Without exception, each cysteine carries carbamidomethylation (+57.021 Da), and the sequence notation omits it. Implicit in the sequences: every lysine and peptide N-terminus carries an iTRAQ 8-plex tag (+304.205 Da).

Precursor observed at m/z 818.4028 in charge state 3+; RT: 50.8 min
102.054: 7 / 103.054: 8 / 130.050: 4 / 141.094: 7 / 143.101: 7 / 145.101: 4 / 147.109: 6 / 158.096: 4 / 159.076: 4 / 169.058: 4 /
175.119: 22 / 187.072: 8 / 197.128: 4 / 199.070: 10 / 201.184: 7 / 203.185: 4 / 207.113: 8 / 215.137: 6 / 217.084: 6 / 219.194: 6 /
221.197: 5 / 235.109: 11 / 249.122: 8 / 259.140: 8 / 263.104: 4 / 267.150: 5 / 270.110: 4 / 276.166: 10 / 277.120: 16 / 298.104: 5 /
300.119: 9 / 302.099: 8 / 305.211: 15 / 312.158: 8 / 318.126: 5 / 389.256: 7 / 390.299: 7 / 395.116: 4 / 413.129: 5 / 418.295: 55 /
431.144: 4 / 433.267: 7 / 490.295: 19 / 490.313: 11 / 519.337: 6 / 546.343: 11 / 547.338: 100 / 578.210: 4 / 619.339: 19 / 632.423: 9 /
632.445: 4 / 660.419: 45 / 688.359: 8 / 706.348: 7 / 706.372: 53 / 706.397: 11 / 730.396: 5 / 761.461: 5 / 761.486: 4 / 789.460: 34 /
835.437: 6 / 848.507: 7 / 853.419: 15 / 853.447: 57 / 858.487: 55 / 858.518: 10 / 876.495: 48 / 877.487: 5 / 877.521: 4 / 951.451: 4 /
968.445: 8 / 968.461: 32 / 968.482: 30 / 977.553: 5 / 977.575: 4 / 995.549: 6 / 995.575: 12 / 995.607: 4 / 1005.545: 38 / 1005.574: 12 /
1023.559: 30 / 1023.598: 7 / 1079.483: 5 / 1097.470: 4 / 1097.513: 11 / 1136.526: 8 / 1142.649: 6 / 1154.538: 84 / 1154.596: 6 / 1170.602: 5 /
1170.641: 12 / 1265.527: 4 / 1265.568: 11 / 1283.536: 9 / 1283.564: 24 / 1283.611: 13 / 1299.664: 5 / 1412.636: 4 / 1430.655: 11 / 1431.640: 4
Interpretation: IEIESFFEGEDFSETLTR (firm)
Molecular formula: C103[13C]7H165N24[15N]O38; Calculated monoisotopic mass: 2452.1953 Da; Error: -3.5 ppm; Explained intensity: 71%; Protein: Endoplasmic reticulum chaperone BiP (Hspa5, P20029); Protein's organism: Mus musculus
Peak labels:
547.338: b2
1154.538: y10
853.447: y7
418.295: b1
858.487: b5-H2O
706.372: y6
876.495: b5
660.419: b3
1005.545: b6-H2O
789.460: b4
968.461: y8
1023.559: b6
1283.564: y11
175.119: y1
619.339: y5
490.295: y4
305.211: intact tag
1170.641: b7
995.575: a6
235.109: int SF
1265.568: y11-H2O
1430.655: y12
1097.513: y9
276.166: y2
300.119: int SET-H2O
632.423: a3
688.359: y6-H2O
187.072: int EG
1136.526: y10-H2O
259.140: y2-NH3
207.113: int SF-CO
302.099: int GED
390.299: a1
389.256: y3
102.054: E immonium
519.337: a2
835.437: y7-H2O
215.137: int TL
1299.664: b8
318.126: int SET
1079.483: y9-H2O
951.451: y8-NH3
197.128: int TL-H2O
1412.636: y12-H2O
159.076: int EG-CO
263.104: int DF

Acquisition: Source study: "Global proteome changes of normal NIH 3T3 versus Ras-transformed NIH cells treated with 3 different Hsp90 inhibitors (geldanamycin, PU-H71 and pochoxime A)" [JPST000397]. The sample comes from Mus musculus. The sample: material: cultured fibroblast cells; time: 24 h treatment; medium: DMEM with 10% fetal bovine serum; mixed in run: normal NIH-3T3 and Ras-transformed NIH-3T3 cells treated with vehicle (DMSO), geldanamycin, PU-H71 or pochoxime A. The digestion used trypsin. Instrument for these spectra: TripleTOF 5600.